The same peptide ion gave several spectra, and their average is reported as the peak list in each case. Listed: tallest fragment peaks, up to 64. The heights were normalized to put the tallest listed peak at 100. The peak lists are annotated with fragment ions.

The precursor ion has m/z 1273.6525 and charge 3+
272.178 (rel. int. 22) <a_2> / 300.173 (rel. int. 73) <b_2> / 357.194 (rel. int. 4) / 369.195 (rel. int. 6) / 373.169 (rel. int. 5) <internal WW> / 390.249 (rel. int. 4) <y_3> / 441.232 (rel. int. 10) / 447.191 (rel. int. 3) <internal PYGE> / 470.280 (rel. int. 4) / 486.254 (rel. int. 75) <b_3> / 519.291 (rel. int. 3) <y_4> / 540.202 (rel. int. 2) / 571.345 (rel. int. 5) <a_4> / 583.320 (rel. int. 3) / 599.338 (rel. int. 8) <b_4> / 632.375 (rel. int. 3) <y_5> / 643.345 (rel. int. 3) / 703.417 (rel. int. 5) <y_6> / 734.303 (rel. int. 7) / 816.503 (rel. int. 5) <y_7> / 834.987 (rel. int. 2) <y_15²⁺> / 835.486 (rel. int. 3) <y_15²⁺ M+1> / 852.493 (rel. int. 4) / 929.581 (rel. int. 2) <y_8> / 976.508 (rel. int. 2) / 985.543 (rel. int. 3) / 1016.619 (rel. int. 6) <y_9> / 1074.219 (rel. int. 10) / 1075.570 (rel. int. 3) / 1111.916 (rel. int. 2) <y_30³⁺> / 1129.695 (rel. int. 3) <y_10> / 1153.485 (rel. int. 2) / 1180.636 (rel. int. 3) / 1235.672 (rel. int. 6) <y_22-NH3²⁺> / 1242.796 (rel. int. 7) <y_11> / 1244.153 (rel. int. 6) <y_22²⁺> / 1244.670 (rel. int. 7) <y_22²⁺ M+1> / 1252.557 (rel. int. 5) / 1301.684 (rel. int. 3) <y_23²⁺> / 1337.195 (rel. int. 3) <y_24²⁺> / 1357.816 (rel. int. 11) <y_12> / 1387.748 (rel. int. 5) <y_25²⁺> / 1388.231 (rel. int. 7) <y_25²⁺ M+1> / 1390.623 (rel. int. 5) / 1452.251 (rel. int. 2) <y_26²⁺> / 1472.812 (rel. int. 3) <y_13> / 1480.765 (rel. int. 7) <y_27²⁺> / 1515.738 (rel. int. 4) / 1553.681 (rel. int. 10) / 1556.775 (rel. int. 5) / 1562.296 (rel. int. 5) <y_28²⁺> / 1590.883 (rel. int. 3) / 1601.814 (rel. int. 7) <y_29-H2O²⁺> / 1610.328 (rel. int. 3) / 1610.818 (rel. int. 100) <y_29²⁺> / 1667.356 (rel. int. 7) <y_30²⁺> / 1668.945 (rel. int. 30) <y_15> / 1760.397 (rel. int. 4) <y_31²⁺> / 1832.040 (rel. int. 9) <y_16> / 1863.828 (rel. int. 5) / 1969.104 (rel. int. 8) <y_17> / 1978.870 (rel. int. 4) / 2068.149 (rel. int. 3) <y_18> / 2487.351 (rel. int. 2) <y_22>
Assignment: LWWIPYGETADQGAYVHYPVDDLLSILALESKR
Confidence: 99%
Formula: C179H264N42O51 | Calculated mass: 3817.9356 Da | Intensity explained: 81% | Bond coverage: 25 of 32 | Protein match: 4-alpha-glucanotransferase (malQ, P15977) | Position in protein: 456-488 | Order taken from the database: L1-W2, Q12-Y15, P19-V20, S31-R33

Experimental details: Taxon: Escherichia coli. Fragmentation used: HCD.